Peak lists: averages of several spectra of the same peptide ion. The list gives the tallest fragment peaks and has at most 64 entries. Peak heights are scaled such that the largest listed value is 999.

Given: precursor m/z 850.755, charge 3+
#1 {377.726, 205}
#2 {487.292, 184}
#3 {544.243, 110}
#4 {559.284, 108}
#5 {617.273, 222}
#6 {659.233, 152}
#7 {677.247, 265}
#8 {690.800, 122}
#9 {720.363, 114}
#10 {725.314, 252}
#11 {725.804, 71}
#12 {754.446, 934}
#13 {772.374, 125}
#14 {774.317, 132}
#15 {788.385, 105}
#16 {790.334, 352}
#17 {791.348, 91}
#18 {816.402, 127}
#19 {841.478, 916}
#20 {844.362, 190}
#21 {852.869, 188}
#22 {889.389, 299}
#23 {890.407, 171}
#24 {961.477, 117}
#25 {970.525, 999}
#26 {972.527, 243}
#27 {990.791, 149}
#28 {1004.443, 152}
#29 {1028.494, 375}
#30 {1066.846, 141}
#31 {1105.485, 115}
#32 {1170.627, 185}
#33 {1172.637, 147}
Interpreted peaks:
mz,ion
487.29,y4
754.45,y7
377.73,y7^2+
841.48,y8
970.53,y9
1170.63,y11
677.25,b7
790.33,b8
889.39,b9
659.23,b7-18
791.35,b8 isotope
890.41,b9 isotope
Sequence: C[Carbamidomethyl]TDGSGVLVNTFESLESPAVQALR
Confidence in the match: 90%
Order not fixed by the main ion series: C1-V7, N10-E13, S14-L15, P18-V20, Q21-R24

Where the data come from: The specimen is from Zea mays. Fragmentation technique: CID.